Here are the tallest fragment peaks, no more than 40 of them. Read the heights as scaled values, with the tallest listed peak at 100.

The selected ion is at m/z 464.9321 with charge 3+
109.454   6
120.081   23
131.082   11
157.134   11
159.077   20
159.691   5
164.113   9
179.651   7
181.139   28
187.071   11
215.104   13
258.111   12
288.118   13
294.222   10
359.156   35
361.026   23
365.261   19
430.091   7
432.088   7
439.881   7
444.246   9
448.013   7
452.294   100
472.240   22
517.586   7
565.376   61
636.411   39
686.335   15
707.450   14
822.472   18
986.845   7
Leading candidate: TGEAIVDAALSALR[Label:13C(6)], probability 99%
Modified residues: a heavy SILAC label on R14 | Error: +2.1 ppm | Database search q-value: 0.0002 | Taxon: Homo sapiens | Order taken from the database: T1-G2
Ions assigned: 181.139 (y1); 294.222 (y2); 365.261 (y3); 452.294 (y4); 565.376 (y5); 636.411 (y6); 707.450 (y7); 822.472 (y8); 159.077 (b2); 288.118 (b3); 359.156 (b4); 472.240 (b5); 686.335 (b7); 164.113 (y1-17); 131.082 (a2); 444.246 (a5); 187.071 (int. GE); 215.104 (int. VD)

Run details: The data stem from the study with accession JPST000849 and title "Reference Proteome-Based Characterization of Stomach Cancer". The sample derives from Homo sapiens. Protease for the digest: trypsin. How were the spectra acquired? On Q Exactive, using HCD.